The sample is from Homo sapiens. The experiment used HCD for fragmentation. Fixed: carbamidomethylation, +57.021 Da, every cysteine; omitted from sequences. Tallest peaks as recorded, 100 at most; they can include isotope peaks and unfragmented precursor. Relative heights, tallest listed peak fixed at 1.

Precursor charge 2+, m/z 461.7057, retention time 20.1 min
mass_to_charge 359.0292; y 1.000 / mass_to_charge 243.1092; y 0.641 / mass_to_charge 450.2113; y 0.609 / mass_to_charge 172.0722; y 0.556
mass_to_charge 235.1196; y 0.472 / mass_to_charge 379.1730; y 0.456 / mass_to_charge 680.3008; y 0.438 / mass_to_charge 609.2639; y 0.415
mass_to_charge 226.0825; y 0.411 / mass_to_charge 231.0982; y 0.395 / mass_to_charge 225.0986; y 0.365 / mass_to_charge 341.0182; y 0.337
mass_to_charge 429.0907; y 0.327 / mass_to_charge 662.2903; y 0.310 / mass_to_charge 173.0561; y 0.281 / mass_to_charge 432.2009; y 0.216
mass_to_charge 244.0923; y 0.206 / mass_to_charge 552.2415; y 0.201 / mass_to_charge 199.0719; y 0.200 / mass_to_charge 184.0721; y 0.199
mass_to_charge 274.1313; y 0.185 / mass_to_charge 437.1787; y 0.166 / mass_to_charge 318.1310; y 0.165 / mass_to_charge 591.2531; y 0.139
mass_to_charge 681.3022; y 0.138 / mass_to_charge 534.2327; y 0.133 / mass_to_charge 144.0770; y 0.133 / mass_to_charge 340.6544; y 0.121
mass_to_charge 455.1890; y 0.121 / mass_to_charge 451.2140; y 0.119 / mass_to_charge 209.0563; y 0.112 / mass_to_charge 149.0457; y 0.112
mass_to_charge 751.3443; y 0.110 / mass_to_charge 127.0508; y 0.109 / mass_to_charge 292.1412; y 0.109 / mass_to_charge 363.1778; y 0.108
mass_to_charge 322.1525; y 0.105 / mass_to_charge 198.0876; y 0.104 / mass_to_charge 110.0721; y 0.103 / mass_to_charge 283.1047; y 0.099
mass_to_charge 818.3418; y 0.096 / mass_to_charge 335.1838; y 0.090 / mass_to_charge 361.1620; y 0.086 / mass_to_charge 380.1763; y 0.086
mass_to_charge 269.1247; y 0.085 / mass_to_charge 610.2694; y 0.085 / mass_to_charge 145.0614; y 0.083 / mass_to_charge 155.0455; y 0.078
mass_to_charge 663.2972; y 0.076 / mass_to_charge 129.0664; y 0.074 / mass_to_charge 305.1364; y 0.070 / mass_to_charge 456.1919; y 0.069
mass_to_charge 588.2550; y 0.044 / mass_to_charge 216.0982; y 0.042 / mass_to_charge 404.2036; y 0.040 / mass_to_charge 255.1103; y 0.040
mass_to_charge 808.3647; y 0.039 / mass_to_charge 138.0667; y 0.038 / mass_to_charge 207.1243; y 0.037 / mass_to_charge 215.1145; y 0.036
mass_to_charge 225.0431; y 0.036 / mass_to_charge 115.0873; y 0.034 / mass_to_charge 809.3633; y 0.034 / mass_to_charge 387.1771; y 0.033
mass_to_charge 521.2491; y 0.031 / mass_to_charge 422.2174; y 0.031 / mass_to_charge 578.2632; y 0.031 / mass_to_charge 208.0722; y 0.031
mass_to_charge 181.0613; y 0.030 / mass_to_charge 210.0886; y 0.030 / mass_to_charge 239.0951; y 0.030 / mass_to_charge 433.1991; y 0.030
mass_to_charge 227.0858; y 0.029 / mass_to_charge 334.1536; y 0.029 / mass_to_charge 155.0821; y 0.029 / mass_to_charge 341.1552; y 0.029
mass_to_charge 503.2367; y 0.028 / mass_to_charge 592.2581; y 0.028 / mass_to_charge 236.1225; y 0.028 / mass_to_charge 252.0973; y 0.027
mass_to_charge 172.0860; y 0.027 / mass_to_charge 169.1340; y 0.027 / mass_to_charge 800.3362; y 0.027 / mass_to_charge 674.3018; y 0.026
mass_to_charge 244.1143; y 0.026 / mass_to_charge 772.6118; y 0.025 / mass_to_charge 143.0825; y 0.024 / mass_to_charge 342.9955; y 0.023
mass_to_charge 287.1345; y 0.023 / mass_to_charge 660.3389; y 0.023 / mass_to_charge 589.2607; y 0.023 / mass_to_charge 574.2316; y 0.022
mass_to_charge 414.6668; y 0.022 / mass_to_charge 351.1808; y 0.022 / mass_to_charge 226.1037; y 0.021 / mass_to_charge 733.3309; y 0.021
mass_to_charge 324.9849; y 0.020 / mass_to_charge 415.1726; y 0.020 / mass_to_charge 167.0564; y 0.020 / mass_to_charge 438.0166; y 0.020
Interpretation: NGAAGPHSPD
Assignment confidence: very high
Modified residues: none
Calculated monoisotopic mass: 921.3941 Da
Matched intensity: 63%
Source protein: Cdc42 effector protein 4 (CDC42EP4, Q9H3Q1)
Protein positions: 167-176
Protein's organism: Homo sapiens
Stretches of unproven order: P9-D10
Matched peaks:
- 243.1092: b3+
- 450.2113: b6-H2O+
- 172.0722: b2+
- 235.1196: internal PH
- 379.1730: internal GPHS
- 680.3008: y7+
- 609.2639: y6+
- 226.0825: b3-NH3+
- 231.0982: y2+
- 225.0986: b3-H2O+
- 662.2903: y7-H2O+
- 552.2415: y5+
- 437.1787: y4-H2O+
- 318.1310: y3+
- 591.2531: y6-H2O+
- 681.3022: y7+ M+1
- 534.2327: y5-H2O+
- 144.0770: a2+
- 340.6544: y7++
- 455.1890: y4+
- 451.2140: b6-H2O+ M+1
- 751.3443: y8+
- 292.1412: internal GPH
- 363.1778: internal AGPH
- 322.1525: internal PHS
- 110.0721: immonium H
- 380.1763: internal GPHS M+1
- 610.2694: y6+ M+1
- 155.0455: b2-NH3+
- 663.2972: y7-H2O+ M+1
- 129.0664: internal GA
- 305.1364: y6++
- 456.1919: y4+ M+1
- 588.2550: b7-NH3+
- 808.3647: y9+
- 207.1243: internal PH-CO
- 215.1145: a3+
- 115.0873: internal AA-CO
- 809.3633: y9+ M+1
- 227.0858: b3-NH3+ M+1
- 155.0821: internal GP
- 341.1552: y7++ M+1
- 592.2581: y6-H2O+ M+1
- 236.1225: internal PH M+1
- 674.3018: b8-H2O+
- 244.1143: b3+ M+1
- 143.0825: internal AA
- 589.2607: b7-NH3+ M+1
- 226.1037: b3-H2O+ M+1
- 733.3309: y8-H2O+